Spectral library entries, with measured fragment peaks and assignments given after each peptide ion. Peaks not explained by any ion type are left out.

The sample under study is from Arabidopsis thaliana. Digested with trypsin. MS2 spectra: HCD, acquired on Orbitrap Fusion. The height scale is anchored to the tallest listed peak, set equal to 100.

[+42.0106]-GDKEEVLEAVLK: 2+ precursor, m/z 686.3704
> 129.102=100.0 <y1-18>
> 130.086=14.1 <y1-17>
> 147.112=52.8 <y1>
> 244.128=12.4 <internal-DK>
> 260.196=54.8 <y2>
> 325.152=9.8 <b3-18>
> 343.160=12.7 <b3>
> 359.266=13.6 <y3>
> 430.304=20.4 <y4>
> 454.192=17.3 <b4-18>
> 472.210=33.0 <b4>
> 559.336=12.0 <y5>
> 601.242=16.7 <b5>
> 672.435=19.1 <y6>
> 677.865=25.7 <p-17^2+>
> 700.317=18.1 <b6>
> 771.494=7.5 <y7>
> 813.404=8.8 <b7>
> 900.549=15.5 <y8>
> 996.451=7.3 <b9-17>
> 1013.474=10.1 <b9>
> 1029.578=20.1 <y9>
Match confidence: 0.99

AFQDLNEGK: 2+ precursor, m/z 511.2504
> 84.044=10.1 <E-18 immonium>
> 84.081=9.1 <K-17 immonium>
> 86.096=12.8 <L/I immonium>
> 101.071=19.6 <Q immonium>
> 120.081=100.0 <F immonium>
> 129.102=8.6 <y1-18>
> 147.113=9.9 <y1>
> 191.118=95.9 <a2>
> 201.123=10.7 <internal-DL-28>
> 204.134=20.6 <y2>
> 219.113=20.5 <b2>
> 229.119=8.1 <internal-DL>
> 244.093=12.8 <internal-QD>
> 276.134=5.9 <internal-FQ>
> 315.167=10.6 <y3-18>
> 333.176=11.1 <y3>
> 357.177=4.2 <internal-QDL>
> 393.194=20.9 <y7-18^2+>
> 430.195=5.4 <y4-17>
> 447.219=15.9 <y4>
> 560.303=19.4 <y5>
> 675.331=48.2 <y6>
> 785.378=14.3 <y7-18>
> 786.364=38.1 <y7-17>
> 803.389=44.4 <y7>
Match confidence: 0.99

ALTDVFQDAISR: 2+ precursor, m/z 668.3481
> 101.070=3.5 <Q immonium>
> 120.081=9.6 <F immonium>
> 157.133=86.9 <a2>
> 175.118=6.7 <y1>
> 185.128=61.9 <b2>
> 199.071=5.6 <internal-TD-18>
> 215.139=4.9 <internal-LT>
> 217.082=25.2 <internal-TD>
> 262.150=22.3 <y2>
> 286.176=13.5 <b3>
> 316.149=23.1 <internal-TDV>
> 330.163=5.6 <internal-LTD>
> 375.237=5.9 <y3>
> 383.193=19.4 <b4-18>
> 387.185=11.0 <internal-DAIS>
> 401.201=22.7 <b4>
> 446.272=34.2 <y4>
> 472.274=10.0 <a5>
> 500.270=5.7 <b5>
> 561.299=33.8 <y5>
> 689.356=47.1 <y6>
> 836.424=100.0 <y7>
> 935.494=22.4 <y8>
> 1050.524=16.5 <y9>
> 1134.537=7.3 <y10-17>
> 1151.567=14.2 <y10>
Match confidence: 0.99

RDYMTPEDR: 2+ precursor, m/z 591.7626
> 175.118=90.1 <y1>
> 272.133=21.9 <b2>
> 290.144=67.8 <y2>
> 499.212=19.5 <y4-17>
> 583.249=100.0 <p-17^2+>
> 667.285=30.6 <b5>
> 865.388=24.0 <a7>
> 893.377=48.6 <b7>
> 911.375=26.8 <y7>
> 1008.406=34.9 <b8>
> 1026.421=24.7 <y8>
Match confidence: 0.99

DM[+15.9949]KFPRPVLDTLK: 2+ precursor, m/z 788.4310
> 129.102=89.8 <y1-18>
> 130.086=49.5 <y1-17>
> 147.112=100.0 <y1>
> 199.071=11.6 <b2-64>
> 242.186=10.3 <y2-18>
> 260.197=37.1 <y2>
> 263.069=25.6 <b2>
> 327.167=17.0 <b3-64>
> 361.245=77.6 <y3>
> 474.235=25.8 <b4-64>
> 476.270=14.6 <y4>
> 538.233=17.6 <b4>
> 756.435=36.0 <p-64^2+>
> 1038.631=45.0 <y9>
> 1168.681=11.1 <y10-17>
> 1185.706=13.5 <y10>
> 1215.604=13.7 <b10>
> 1299.656=17.5 <b11-17>
Match confidence: 0.99